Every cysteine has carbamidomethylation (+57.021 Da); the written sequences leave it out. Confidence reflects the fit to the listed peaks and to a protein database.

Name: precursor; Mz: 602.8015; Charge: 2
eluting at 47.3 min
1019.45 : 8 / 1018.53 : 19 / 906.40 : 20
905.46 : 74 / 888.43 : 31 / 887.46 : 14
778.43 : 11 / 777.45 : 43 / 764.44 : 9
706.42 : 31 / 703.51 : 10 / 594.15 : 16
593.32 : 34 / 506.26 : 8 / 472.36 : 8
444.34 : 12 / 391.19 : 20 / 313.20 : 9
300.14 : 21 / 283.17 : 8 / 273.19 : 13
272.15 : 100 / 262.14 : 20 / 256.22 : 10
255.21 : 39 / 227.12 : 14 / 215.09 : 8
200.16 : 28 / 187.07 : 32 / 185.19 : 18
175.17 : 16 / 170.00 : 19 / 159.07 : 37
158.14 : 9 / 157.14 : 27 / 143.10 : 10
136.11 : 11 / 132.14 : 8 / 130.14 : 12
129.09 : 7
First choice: WIQALSDESR
Posterior probability: 0.99
PTMs: none
Formula: C52H81N15O18
Theoretical neutral mass: 1203.5884 Da
Mass error: +0.0 ppm
Cleavages seen: 9 of 9
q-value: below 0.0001
Protein match: Acyl-AMP synthetase (MSMEI_3384, I7G1Y7)
Protein positions: 276-285
Observed mass: 1203.588 Da
Peak annotations: y1-H2O at 157.14; y1 at 175.17; y2 at 262.14; a2 at 272.15; b2-NH3 at 283.17; b2 at 300.14; y3 at 391.19; y8-H2O²⁺ at 444.34; y4 at 506.26; y5 at 593.32; y5 13C at 594.15; y6 at 706.42; y7 at 777.45; y7 13C at 778.43; y8-H2O at 887.46; y8-NH3 at 888.43; y8 at 905.46; y8 13C at 906.40; y9 at 1018.53; y9 13C at 1019.45

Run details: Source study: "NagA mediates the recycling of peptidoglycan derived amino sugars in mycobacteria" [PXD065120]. Sampled organism(s): Mycolicibacterium smegmatis. Sample details: material: whole cells; medium: Middlebrook 7H9; time: mid-exponential phase (OD600 0.8); genotype: wild type. Proteins were subjected to digestion with trypsin. Instrument | Orbitrap Fusion. MS2 resolution: low (0.5 m/z tolerance).